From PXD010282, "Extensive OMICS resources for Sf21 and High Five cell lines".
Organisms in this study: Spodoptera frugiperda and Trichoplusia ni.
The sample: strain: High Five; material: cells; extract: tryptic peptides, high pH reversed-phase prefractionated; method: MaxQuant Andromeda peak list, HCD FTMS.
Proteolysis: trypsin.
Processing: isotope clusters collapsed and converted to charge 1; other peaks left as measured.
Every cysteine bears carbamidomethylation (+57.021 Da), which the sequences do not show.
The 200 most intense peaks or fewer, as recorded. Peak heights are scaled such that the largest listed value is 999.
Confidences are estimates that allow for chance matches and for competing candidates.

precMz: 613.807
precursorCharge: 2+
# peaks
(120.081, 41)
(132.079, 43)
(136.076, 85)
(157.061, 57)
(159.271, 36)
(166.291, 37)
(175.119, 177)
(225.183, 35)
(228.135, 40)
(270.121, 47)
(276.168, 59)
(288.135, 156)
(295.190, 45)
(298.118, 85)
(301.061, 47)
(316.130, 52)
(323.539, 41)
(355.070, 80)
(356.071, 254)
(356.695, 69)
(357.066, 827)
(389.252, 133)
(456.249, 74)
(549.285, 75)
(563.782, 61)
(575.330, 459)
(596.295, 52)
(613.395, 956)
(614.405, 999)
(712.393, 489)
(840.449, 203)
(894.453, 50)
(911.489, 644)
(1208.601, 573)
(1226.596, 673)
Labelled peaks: 911.49 y7 | 712.39 y5 | 575.33 y4 | 840.45 y6 | 175.12 y1 | 288.14 a2 | 389.25 y3 | 298.12 b2-H2O | 549.29 y8++ | 456.25 y7++ | 356.70 y5++ | 276.17 y2 | 316.13 b2 | 894.45 y7-NH3
Candidates, best first:
  EWAQHWITR - 99%
Mods: none
Formula: C57H79N17O14
Monoisotopic mass: 1225.5992 Da
Intensity explained: 35%
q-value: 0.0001
Stretches of unproven order: none